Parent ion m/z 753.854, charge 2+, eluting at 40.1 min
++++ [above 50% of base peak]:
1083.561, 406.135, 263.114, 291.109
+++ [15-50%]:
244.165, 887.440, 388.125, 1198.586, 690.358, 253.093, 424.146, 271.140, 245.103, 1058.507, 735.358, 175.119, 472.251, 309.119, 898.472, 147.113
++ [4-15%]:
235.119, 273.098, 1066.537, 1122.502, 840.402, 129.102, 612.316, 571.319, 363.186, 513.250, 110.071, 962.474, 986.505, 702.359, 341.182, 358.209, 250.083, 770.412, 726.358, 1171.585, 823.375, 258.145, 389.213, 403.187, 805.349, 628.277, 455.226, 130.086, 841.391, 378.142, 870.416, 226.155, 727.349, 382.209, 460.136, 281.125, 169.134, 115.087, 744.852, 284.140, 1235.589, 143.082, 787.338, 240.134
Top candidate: [Acetyl]-EHDPVGQMVNNPK
Probability correct: 0.99
Alternative assignments: none found
Modified residues: acetylation on the N-terminus | From protein: Exportin-2 (CSE1L, P55060) | Protein positions: 913-925
Matched peaks: 110.071 -> immonium H, 129.102 -> y1-18, 130.086 -> y1-17, 147.113 -> y1, 226.155 -> y2-18, 244.165 -> y2, 253.093 -> internal HD, 281.125 -> a2, 291.109 -> b2-18, 309.119 -> b2, 341.182 -> y3-17, 358.209 -> y3, 382.209 -> internal PVGQ, 406.135 -> b3-18, 424.146 -> b3, 455.226 -> y4-17, 472.251 -> y4, 513.250 -> internal PVGQM, 571.319 -> y5, 612.316 -> internal PVGQMV, 702.359 -> y6, 744.852 -> prec-18^2, 787.338 -> b7-18, 805.349 -> b7, 870.416 -> y8-17, 887.440 -> y8, 986.505 -> y9, 1066.537 -> y10-17, 1083.561 -> y10, 1198.586 -> y11

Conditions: Species of origin: Homo sapiens. Recorded for this sample: clinical group: histologically normal; time: adult; material: ovary; extract: SDS-PAGE gel protein fractionation; method: gel fractionation, LTQ Orbitrap Elite; fraction: 09. Digestion: trypsin. The method of fragmentation was HCD.